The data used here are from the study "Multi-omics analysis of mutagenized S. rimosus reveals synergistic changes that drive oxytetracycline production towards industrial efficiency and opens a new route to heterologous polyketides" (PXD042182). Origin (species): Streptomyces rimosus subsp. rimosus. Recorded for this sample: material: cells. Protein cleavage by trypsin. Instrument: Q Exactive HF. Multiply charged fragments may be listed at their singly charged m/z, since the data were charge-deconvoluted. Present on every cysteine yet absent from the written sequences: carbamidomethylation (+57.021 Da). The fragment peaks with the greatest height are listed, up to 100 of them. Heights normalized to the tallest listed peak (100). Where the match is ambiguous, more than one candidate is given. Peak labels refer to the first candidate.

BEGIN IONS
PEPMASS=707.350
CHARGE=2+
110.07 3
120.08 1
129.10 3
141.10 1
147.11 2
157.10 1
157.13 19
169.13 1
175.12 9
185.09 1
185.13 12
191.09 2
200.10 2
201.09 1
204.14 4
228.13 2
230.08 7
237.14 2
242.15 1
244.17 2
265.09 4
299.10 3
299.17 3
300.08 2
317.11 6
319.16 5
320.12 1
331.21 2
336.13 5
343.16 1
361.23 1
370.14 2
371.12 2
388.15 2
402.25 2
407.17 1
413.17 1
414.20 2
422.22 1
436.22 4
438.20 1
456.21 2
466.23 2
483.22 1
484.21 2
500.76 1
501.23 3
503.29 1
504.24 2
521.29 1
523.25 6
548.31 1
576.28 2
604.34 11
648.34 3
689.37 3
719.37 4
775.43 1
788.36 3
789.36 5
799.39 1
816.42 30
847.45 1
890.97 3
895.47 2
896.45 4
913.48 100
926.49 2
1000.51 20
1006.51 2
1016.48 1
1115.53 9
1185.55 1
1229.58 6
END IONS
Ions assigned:
y1: 175.12
y3: 331.21
y4: 402.25
y5: 503.29
y6: 604.34
y7: 719.37
y8: 816.42
y9: 913.48
y10: 1000.51
y10^2: 500.76
y11: 1115.53
y12: 1229.58
b2: 185.13
b3: 299.17
b4: 414.20
b5: 501.23
y8-NH3: 799.39
y9-H2O: 895.47
y9-NH3: 896.45
b5-H2O: 483.22
b5-NH3: 484.21
a2: 157.13
GV-CO internal: 129.10
GV internal: 157.10
SP internal: 185.09
LN internal: 228.13
ND internal: 230.08
NDS-H2O internal: 299.10
NDS internal: 317.11
LND internal: 343.16
Potential peptides:
  ALNDSPPDTTAGVR (99%)
Monoisotopic mass: 1412.6896 Da; Explained intensity: 73%; Cleavages seen: 11 of 13; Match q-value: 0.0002; Taxon: Streptomyces rimosus; Order taken from the database: A1-L2, G12-V13